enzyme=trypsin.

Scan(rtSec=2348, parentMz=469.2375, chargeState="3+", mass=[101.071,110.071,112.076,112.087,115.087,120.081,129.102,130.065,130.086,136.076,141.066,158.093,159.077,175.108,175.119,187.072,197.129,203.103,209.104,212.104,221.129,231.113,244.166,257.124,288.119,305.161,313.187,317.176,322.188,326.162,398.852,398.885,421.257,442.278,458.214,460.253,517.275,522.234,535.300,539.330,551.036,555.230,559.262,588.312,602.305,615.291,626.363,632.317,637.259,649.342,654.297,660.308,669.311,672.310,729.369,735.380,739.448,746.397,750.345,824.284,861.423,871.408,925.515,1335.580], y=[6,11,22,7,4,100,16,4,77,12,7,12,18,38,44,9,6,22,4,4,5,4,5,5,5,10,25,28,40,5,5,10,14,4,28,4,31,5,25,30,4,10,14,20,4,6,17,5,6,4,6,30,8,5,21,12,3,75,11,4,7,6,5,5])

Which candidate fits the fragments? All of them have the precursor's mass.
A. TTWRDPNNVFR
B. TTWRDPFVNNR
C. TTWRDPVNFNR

Candidate A: TTWRDPNNVFR. Looking at matched b and y ions, we get 11 for A, 7 for B and 7 for C.

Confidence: 0.99
Peak assignments:
y1 175.119
y2 322.188
y3 421.257
y4 535.300
y5 649.342
y6 746.397
y7 861.423
y9^2+ 602.305
b2 203.103
b5 660.308
b7 871.408
y1-NH3 158.093
y2-NH3 305.161
y5-NH3 632.317
y6-NH3 729.369
a2 175.108
internal PN 212.104
internal WRD 458.214
internal TWRD 559.262
imm. R-NH3 112.087
imm. F 120.081